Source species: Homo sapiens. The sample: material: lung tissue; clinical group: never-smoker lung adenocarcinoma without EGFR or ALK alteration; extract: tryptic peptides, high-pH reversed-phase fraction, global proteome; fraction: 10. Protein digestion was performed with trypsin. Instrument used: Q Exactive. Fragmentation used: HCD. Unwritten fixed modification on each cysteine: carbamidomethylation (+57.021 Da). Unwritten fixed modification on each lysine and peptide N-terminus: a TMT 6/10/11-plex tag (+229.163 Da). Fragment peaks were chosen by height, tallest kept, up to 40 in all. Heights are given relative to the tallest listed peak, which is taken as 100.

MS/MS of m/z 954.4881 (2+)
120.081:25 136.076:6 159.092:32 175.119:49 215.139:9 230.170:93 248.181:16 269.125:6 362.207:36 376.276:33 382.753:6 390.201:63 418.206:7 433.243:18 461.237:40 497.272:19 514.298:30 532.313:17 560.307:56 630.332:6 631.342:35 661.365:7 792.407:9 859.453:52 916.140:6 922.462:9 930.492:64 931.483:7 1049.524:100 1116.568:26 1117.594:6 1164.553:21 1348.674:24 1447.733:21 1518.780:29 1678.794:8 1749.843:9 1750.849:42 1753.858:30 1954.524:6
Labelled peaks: 175.119 is y1, 514.298 is y4, 661.365 is y5, 792.407 is y6, 1049.524 is y8, 1164.553 is y9, 1348.674 is y11, 1447.733 is y12, 1518.780 is y13, 390.201 is b1, 461.237 is b2, 560.307 is b3, 631.342 is b4, 859.453 is b6, 930.492 is b7, 1116.568 is b8, 497.272 is y4-NH3, 362.207 is a1, 433.243 is a2, 532.313 is a3, 120.081 is imm. F, 159.092 is imm. W, 230.170 is whole tag
Sequence: CAVALDAWMFPLER
Confidence: 99%
Close rivals: -
Theoretical neutral mass: 1906.9637 Da; Precursor error: -1.0 ppm; Explained intensity: 80%; Cleavages seen: 11 of 13; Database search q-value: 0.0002; Protein: Platelet-activating factor acetylhydrolase 2, cytoplasmic (PAFAH2, Q99487); Species: Homo sapiens; Observed mass: 1906.962 Da